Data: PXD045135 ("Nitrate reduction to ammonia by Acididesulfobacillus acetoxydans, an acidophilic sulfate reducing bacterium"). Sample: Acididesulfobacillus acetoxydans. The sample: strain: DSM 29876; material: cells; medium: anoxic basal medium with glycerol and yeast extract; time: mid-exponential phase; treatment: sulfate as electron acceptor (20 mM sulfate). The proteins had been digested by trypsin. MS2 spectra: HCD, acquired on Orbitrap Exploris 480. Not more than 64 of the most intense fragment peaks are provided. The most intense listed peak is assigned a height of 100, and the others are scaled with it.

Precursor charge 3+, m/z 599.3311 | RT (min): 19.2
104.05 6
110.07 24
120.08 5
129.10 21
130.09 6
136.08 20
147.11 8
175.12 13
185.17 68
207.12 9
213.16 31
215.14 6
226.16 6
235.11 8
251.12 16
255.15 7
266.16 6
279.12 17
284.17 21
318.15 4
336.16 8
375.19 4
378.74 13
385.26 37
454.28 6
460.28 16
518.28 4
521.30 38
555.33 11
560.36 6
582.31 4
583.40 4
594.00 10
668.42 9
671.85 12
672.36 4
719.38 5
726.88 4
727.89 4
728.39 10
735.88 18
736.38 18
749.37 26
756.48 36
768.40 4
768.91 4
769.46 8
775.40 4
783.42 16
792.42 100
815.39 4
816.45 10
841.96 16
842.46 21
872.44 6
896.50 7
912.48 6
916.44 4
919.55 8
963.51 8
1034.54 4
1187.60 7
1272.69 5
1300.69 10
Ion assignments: y1 +K (147.11), y2 +H (284.17), y4 +GI (454.28), y5 +T (555.33), y6 +L (668.42), y7 +T (769.46), y12 2+ (671.85), y13 2+ +Q (735.88), y14 2+ +L (792.42), y15 2+ +V (841.96), b2 +LV (213.16), b8 (896.50), y1-H2O (129.10), y1-NH3 (130.09), y2-H2O (266.16), y13-H2O 2+ (726.88), y14-H2O 2+ (783.42), b15-H2O 2+ (816.45), a2 (185.17), internal TL (215.14), immonium M (104.05), immonium H (110.07), y13 2+ isotope (736.38), y15 2+ isotope (842.46)
Top hit: LVLQDRGNMTLTGIHK, good
PTMs: none
Chemical formula: C77H134N24O23S
Bonds covered: 11 of 15
Neutral mass: 1794.971 Da
Residues the ladder does not order: D5-N8, G13-I14